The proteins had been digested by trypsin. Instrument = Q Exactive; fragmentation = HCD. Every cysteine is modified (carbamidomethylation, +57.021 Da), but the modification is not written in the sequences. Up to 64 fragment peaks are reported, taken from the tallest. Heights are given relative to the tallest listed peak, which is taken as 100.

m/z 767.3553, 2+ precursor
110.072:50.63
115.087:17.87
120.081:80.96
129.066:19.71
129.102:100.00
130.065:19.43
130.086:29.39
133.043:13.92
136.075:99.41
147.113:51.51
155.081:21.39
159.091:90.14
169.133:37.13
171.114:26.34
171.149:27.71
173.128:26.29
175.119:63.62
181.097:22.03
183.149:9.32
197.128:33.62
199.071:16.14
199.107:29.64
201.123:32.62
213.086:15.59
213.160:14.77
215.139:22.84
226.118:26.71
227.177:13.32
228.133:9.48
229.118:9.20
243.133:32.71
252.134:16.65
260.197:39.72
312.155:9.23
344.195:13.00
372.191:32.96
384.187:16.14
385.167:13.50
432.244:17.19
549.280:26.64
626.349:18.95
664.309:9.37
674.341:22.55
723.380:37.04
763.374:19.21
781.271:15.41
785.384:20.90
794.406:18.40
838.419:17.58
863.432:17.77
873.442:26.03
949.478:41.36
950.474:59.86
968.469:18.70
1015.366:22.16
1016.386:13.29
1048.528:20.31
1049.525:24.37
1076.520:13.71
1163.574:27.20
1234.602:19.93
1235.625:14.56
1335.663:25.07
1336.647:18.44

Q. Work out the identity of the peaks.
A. 147.113 y1 +K; 260.197 y2 +I; 432.244 y4 +GD; 674.341 y6 +NQ; 873.442 y8 +AQ; 372.191 b3 +[Gln->pyro-Glu]-QFL; 129.102 y1-H2O; 130.086 y1-NH3; 785.384 y7-NH3; 344.195 a3; 120.081 immonium F; 133.043 immonium C(cam)

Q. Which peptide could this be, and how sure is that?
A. [Gln->pyro-Glu]-QFLECAQNQGDIK
Posterior probability: 99%
Likely also present: VPTANVSVVDLTCR (2+), giving 175.119 y1; 197.128 b2; 549.280 y4; 664.309 y5; 763.374 y6; 949.478 y8